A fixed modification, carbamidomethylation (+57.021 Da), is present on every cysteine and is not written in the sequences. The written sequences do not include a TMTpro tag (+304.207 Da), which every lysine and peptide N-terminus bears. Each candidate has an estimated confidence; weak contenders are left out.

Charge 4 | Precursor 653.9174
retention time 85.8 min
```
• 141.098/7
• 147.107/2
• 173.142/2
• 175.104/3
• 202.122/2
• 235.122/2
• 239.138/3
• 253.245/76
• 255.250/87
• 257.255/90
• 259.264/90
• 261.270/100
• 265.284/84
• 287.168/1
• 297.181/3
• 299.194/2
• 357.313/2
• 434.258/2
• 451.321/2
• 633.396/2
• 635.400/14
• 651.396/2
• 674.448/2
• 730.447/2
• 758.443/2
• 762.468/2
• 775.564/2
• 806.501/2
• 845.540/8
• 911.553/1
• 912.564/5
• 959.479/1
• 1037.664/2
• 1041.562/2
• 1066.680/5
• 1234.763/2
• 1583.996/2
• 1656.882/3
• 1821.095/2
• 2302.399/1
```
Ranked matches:
* ESLKPATKPLPSK - probable
Modifications: only the fixed ones; Monoisotopic mass: 2611.6419 Da; Precursor mass error: -0.5 ppm; Matched intensity: 5%; Bond coverage: 6 of 12; Measured neutral mass: 2611.640 Da; Order not fixed by the main ion series: S2-K4, P5-A6, T7-K8, P9-L10, P11-S12
Fragment ions:
b(1) 434.258
y(1) 451.321
y(3) 635.400
y(5) 845.540
b(4) 1066.680
b(6) 1234.763

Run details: The sample under study is from Cricetulus griseus. The sample: run type: fraction series; strain: CHO-K1 GS; material: cells; extract: tryptic peptides, high pH reversed-phase fraction; fraction: fraction 4. Proteins were proteolysed with trypsin. Instrument: timsTOF Pro.